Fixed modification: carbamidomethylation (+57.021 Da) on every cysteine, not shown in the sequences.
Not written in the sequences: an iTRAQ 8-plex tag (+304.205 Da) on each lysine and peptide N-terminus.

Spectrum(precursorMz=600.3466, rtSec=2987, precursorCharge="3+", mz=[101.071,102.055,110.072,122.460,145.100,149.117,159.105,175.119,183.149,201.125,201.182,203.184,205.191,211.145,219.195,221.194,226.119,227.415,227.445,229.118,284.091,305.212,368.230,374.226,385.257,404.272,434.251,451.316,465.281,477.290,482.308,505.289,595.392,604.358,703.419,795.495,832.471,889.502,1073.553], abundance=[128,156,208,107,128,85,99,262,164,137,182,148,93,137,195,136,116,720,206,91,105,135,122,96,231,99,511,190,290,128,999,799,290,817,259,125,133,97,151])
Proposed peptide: EAVVEGDSILPPLR (confidence 0.99)
Mods: only the fixed ones
Precursor mass error: +2.0 ppm
Matched intensity: 66%
Backbone bonds with an ion: 11 of 13
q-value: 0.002
Protein's organism: Capra hircus
Order taken from the database: S8-I9, P12-L13
Fragment matches: 482.308 [y4] | 604.358 [b3] | 505.289 [b2] | 434.251 [b1] | 465.281 [y4-NH3] | 595.392 [y5] | 175.119 [y1] | 703.419 [b4] | 385.257 [y3] | 183.149 [int(LP-CO)] | 102.055 [E immonium] | 1073.553 [b8-H2O] | 201.125 [int(SI)] | 211.145 [int(LP)] | 305.212 [cleaved tag] | 832.471 [b5] | 477.290 [a2] | 795.495 [y7] | 368.230 [y3-NH3] | 889.502 [b6] | 229.118 [int(VE)]

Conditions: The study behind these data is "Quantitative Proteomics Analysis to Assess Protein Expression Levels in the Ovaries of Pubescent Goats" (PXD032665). The sample material stems from Capra hircus. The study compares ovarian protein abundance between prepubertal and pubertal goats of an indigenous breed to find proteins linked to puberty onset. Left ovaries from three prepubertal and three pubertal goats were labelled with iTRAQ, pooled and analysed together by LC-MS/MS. Conditions of this sample: strain: Anhui white goat; material: ovary; itraq mix: prepubertal and pubertal ovaries. Digestion enzyme: trypsin. Mass spectrometer used: Q Exactive HF.